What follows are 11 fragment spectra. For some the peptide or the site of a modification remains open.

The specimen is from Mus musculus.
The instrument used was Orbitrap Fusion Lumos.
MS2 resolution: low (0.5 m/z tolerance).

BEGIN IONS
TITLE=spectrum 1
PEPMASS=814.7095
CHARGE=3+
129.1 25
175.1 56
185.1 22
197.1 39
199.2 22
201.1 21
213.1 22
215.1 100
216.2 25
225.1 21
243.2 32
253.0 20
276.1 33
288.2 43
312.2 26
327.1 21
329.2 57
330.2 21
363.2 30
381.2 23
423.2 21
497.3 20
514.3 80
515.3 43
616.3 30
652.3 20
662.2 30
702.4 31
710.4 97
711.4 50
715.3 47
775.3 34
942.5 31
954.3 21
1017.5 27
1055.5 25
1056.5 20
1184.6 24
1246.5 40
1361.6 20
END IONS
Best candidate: none found

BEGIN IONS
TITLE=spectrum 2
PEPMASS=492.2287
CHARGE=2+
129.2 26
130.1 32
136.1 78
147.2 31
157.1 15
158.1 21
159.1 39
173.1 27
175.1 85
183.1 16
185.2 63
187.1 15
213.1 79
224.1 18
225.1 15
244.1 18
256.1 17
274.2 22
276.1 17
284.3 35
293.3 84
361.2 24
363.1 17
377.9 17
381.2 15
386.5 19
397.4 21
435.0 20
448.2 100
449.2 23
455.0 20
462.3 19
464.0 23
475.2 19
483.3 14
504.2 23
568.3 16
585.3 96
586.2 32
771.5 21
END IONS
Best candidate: GTPS(+79.97)LSSVR
Match probability: 0.90
Alternatives: GT(+79.97)PSLSSVR - 0.05
Positional isomers that this scan does not fully resolve.
PTMs: phosphorylation on S4
Source protein: Protocadherin 18 (Pcdh18, Q8VHR0)
Fragment annotation for the leading candidate:
157.1 y1-H2O
158.1 y1-NH3
159.1 b2
175.1 y1
256.1 b3
274.2 y2
361.2 y3
448.2 y4
449.2 y4 13C
464.0 y8++
483.3 parent-H2O++

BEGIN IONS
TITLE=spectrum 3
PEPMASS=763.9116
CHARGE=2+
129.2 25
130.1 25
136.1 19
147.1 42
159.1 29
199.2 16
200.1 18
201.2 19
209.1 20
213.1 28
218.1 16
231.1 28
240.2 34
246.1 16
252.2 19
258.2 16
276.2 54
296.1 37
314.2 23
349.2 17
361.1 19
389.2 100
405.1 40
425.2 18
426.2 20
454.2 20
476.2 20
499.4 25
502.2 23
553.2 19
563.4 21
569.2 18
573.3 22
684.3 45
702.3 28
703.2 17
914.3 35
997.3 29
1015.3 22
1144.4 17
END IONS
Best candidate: no confident match

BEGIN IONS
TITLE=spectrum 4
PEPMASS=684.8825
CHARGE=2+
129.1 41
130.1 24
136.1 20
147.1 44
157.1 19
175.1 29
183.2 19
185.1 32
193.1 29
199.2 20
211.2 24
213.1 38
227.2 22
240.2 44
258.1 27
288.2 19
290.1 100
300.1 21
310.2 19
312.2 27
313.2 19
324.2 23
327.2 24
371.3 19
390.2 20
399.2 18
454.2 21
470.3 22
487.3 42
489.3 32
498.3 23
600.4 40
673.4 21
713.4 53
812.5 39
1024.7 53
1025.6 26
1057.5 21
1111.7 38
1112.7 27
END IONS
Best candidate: no reliable match

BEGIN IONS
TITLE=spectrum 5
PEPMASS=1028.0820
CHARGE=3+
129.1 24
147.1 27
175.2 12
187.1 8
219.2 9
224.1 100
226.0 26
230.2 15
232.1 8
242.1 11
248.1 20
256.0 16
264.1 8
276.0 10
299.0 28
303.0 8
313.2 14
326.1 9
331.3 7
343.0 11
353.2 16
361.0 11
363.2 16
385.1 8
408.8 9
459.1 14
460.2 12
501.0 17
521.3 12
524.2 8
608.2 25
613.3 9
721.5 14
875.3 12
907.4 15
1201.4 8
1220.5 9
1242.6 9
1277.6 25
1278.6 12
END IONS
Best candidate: no confident match

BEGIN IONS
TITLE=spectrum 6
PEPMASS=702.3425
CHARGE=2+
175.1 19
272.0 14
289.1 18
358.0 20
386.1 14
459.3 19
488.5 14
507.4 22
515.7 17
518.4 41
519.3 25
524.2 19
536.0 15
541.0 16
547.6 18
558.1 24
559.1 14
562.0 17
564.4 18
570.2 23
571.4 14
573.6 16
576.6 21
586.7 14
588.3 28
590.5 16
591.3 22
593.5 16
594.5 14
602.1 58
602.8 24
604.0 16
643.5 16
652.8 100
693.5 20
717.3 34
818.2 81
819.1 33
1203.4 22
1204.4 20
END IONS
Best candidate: no peptide assigned

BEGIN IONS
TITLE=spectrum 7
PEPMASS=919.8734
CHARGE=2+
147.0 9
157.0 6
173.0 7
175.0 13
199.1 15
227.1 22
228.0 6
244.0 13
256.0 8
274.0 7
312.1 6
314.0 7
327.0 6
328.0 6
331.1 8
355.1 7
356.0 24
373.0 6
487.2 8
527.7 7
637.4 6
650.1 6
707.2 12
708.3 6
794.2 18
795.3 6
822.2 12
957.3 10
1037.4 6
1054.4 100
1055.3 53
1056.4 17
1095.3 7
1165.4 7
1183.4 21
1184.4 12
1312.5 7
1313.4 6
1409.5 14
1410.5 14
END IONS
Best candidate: no reliable match

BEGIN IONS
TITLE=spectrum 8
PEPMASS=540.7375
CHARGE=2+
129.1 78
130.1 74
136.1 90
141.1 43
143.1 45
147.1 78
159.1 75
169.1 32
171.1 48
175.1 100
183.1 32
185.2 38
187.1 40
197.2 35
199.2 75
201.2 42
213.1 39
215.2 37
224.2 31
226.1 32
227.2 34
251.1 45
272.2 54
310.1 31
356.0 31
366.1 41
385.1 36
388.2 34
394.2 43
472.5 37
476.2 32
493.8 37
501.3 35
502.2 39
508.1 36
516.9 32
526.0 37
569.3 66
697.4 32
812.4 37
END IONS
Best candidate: (+42.01)-KDQDS(+79.97)LPR
Match probability: 0.99
PTMs: acetylation on the N-terminus and phosphorylation on S5
Fragment annotation:
143.1 a1
171.1 b1
175.1 y1
272.2 y2
385.1 y3
569.3 y5-H3PO4
697.4 y6-H3PO4
812.4 y7-H3PO4

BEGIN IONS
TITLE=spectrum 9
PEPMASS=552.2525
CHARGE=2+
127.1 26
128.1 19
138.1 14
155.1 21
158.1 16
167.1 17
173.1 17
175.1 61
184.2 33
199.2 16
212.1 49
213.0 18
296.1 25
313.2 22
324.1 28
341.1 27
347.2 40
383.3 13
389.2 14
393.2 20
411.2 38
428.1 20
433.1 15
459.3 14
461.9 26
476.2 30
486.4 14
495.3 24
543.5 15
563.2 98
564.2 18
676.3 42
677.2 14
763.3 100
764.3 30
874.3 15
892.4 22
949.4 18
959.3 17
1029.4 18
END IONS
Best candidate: LESISS(+79.97)YPK
Match probability: 0.70
Alternatives: LESIS(+79.97)SYPK - 0.25
Positional isomers that this scan does not fully resolve.
Fragment annotation for the leading candidate:
389.2 y3-H2O
476.2 y4-H3PO4
543.5 parent-H2O++
563.2 y5-H3PO4
564.2 y5-H3PO4 13C
676.3 y6-H3PO4
677.2 y6-H3PO4 13C
763.3 y7-H3PO4
764.3 y7-H3PO4 13C
892.4 y8-H3PO4

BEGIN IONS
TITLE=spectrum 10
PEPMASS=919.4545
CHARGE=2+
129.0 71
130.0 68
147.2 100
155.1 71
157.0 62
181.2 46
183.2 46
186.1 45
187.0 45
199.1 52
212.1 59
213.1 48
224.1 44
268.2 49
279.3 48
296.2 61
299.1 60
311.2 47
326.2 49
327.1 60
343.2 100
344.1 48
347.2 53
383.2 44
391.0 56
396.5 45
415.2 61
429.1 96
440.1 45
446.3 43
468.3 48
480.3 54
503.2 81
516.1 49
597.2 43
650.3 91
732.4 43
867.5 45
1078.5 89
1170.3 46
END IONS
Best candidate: (+42.01)-RHPM(+15.99)SLVT(+79.97)KM(+15.99)GVISK
Match probability: 0.55
Alternatives: (+42.01)-RHPM(+15.99)S(+79.97)LVTKM(+15.99)GVISK - 0.45
Positional isomers that this scan does not fully resolve.
Fragment annotation for the leading candidate:
129.0 y1-H2O
147.2 y1
199.1 b1
347.2 y3
415.2 b3-H2O
446.3 y4
480.3 y8++
503.2 y5
650.3 y6

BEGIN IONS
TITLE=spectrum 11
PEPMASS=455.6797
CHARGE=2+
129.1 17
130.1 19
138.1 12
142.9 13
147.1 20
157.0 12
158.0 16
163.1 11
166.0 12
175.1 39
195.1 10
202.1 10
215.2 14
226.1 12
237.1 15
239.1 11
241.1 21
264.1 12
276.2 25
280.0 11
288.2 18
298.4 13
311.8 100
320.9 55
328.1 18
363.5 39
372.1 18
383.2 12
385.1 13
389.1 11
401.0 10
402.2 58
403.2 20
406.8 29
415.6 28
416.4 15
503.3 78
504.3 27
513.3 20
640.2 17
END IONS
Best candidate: S(+79.97)CHTGIGR
Match probability: 0.60
Alternatives: S(+79.97)CHTGLGR - 0.35
The I/L forms fit the peaks equally well.
Fragment annotation for the leading candidate:
157.0 y1-H2O
158.0 y1-NH3
175.1 y1
311.8 y6-H2O++
320.9 y6++
328.1 y3-NH3
402.2 y4
403.2 y4 13C
406.8 parent-H3PO4++
503.3 y5
504.3 y5 13C
640.2 y6